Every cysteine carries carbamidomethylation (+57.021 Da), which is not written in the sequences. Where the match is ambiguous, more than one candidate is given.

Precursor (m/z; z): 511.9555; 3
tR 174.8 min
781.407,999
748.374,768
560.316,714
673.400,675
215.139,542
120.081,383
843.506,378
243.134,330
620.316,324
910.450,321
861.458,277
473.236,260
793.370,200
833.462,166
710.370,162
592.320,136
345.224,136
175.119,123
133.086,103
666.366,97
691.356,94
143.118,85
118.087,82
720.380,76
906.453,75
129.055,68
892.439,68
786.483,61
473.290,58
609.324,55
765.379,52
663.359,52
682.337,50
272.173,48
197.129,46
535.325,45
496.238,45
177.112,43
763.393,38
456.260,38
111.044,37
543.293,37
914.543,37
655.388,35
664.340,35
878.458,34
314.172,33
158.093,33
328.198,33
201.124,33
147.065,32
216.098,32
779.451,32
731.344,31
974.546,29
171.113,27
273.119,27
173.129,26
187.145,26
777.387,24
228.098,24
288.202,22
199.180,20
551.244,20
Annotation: 175.119 (y1), 288.202 (y2), 345.224 (y3), 560.316 (y5), 673.400 (y6), 786.483 (y7), 843.506 (y8), 914.543 (y9), 620.316 (b5), 691.356 (b6), 748.374 (b7), 861.458 (b8), 974.546 (b9), 158.093 (y1-NH3), 328.198 (y3-NH3), 456.260 (y4-NH3), 543.293 (y5-NH3), 655.388 (y6-H2O), 731.344 (b7-NH3), 592.320 (a5), 663.359 (a6), 720.380 (a7), 833.462 (a8), 143.118 (internal GI-CO), 171.113 (internal GI), 173.129 (internal LS-CO), 201.124 (internal LS), 216.098 (internal TN), 273.119 (internal SQG), 120.081 (immonium F)
Candidate: RTTNFAGILSQGLR [firm, 99%]
Bonds covered: 8 of 13 | Source protein: Poly [ADP-ribose] polymerase 1 (PARP1, P09874) | Location: 865-878 | Organism: Homo sapiens | Order not shown by the fragments: R1-F5, S10-Q11

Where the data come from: The biological source of the sample is Homo sapiens. Recorded for this sample: strain: HEK293T; material: cells; method: Q Exactive, data-dependent MS/MS. For these spectra the fragmentation method was HCD.